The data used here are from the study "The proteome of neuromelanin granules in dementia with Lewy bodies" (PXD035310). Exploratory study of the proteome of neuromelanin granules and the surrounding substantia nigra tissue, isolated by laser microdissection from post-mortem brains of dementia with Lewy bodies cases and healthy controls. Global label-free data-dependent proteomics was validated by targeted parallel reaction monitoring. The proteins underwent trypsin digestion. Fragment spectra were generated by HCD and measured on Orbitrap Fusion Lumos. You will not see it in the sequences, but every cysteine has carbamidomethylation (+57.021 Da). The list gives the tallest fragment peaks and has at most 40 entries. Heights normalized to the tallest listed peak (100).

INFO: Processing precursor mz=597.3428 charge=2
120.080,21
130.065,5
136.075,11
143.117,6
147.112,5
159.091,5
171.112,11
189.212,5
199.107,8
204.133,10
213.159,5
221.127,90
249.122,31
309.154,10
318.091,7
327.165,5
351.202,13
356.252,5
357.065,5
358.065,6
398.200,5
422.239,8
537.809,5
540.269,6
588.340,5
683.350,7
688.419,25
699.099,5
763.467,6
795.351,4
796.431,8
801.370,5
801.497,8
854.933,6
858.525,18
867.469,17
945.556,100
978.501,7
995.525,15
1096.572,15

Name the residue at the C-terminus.
K = lysine.

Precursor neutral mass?
Computed: 1192.671 Da. Method: (m/z − 1.00728) × 2.

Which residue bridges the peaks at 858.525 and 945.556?
The gap comes to 87.031. The residue that fits is serine (S), residue mass 87.032.

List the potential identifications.
TFSGLSLDLLK 99%

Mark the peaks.
  120.080 immonium F
  143.117 GL-CO internal
  147.112 y(1)
  171.112 GL internal
  221.127 a(2)
  249.122 b(2)
  356.252 y(3)-NH3
  537.809 y(10)-H2O(2+)
  588.340 precursor-H2O(2+)
  688.419 y(6)
  801.497 y(7)
  858.525 y(8)
  945.556 y(9)

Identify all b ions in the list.
b2.

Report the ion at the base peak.
m/z 945.556 is identified as y(9), representing the last 9 residues (SGLSLDLLK), charge 1+.

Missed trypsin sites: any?
The peptide contains none.